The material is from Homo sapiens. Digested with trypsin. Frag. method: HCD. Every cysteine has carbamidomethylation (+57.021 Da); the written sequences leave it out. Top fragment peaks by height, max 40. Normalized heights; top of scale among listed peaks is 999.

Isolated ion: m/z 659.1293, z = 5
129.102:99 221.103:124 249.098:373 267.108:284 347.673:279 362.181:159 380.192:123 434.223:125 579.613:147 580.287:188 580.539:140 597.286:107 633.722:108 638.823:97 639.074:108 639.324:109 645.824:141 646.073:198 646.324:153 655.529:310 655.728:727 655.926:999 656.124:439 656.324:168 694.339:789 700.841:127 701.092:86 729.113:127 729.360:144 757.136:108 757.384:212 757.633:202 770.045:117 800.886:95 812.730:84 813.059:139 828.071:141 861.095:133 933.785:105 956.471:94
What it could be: {"EHLLSYLEKEALEHKDREDYVPYTGEK": 0.90}
Modified residues: none; Explained intensity: 66%; Protein: Tropomodulin-3 (TMOD3, Q9NYL9); Protein positions: 67-93; Protein's organism: Homo sapiens; Neutral mass: 3290.610 Da; Order not fixed by the main ion series: E1-H2, S5-L7, E8-E13, H14-D19, Y20-V21, T24-K27
Ion assignments: {"y1-H2O": 129.10, "b2-H2O": 249.10, "b2": 267.11, "y6²⁺": 347.67, "b3-H2O": 362.18, "b3": 380.19, "y4": 434.22, "y14³⁺": 579.61, "y5": 597.29, "p-H2O⁵⁺": 655.53, "p-NH3⁵⁺": 655.73, "p-NH3⁵⁺ isotope": 655.93, "p-NH3⁵⁺ 2nd isotope": 656.12, "p-NH3⁵⁺ 3rd isotope": 656.32, "y6": 694.34, "y20³⁺": 812.73, "y20³⁺ isotope": 813.06, "y23³⁺": 933.79, "y8": 956.47}